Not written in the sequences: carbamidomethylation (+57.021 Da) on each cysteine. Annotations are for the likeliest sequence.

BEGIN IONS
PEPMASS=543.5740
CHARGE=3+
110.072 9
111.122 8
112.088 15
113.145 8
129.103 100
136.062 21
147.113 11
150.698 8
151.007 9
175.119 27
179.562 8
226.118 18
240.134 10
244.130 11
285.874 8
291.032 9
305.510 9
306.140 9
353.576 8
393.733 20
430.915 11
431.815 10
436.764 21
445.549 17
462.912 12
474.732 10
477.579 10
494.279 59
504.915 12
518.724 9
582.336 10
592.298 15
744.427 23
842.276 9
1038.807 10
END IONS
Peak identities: -
Best match: no reliable match

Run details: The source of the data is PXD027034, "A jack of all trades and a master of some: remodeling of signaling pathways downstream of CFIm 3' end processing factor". The analysed material came from Homo sapiens. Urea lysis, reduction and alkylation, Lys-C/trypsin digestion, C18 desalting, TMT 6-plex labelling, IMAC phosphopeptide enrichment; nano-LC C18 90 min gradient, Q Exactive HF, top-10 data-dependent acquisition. The sample: material: cultured cells (cell line). Mass spectrometer: Q Exactive HF.